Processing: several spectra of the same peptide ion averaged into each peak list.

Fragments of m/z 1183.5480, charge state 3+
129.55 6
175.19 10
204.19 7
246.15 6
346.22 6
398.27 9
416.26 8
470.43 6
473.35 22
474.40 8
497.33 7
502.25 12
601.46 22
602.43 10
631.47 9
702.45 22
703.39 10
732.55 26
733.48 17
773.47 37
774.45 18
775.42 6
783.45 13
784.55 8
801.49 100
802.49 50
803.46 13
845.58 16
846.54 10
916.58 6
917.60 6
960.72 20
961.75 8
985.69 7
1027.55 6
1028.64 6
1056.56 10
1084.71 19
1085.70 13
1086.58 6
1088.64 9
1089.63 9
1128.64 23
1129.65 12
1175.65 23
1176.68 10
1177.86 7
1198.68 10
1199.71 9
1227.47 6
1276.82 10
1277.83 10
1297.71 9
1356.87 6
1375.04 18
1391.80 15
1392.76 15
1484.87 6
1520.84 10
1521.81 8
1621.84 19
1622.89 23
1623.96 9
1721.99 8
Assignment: ERTDEAVPSVNVGESEQVTEDTSQ(+0.98)DIMQGGLAR
Match confidence: 35%
Also possible: ERTDEAVPSVNVGESEQ(+0.98)VTEDTSQDIMQGGLAR 30%; ERTDEAVPSVN(+0.98)VGESEQVTEDTSQDIMQGGLAR 25%; ERTDEAVPSVNVGESEQVTEDTSQDIMQ(+0.98)GGLAR 10%
Interpreted peaks under the best match:
m/z 801.49: b7
m/z 802.49: b7 iso1
m/z 773.47: a7
m/z 732.55: y7
m/z 1622.89: y15
m/z 473.35: y5
m/z 601.46: y6
m/z 702.45: b6
m/z 960.72: y9
m/z 1084.71: b10
m/z 1375.04: y26++
m/z 845.58: y8
m/z 1392.76: y13
m/z 1085.70: b10 iso1
m/z 783.45: b7-H2O
m/z 502.25: b4
m/z 846.54: y8 iso1
m/z 1198.68: b11
m/z 1277.83: y12
m/z 1176.68: y11
m/z 175.19: y1
m/z 602.43: y6 iso1
m/z 703.39: b6 iso1
m/z 631.47: b5
m/z 1199.71: b11 iso1
m/z 1089.63: y10
m/z 1623.96: y15 iso1
m/z 398.27: y4-H2O
m/z 1297.71: b12
m/z 961.75: y9 iso1
m/z 474.40: y5 iso1
m/z 1721.99: y16
m/z 1521.81: y14
m/z 784.55: b7-H2O iso1
m/z 416.26: y4
m/z 1177.86: y11 iso1
m/z 985.69: b9
m/z 916.58: y17-H2O++
m/z 246.15: y2

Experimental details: Biological source: Zea mays. Ions fragmented via HCD. Low-resolution MS/MS; allow 0.5 m/z on fragment masses.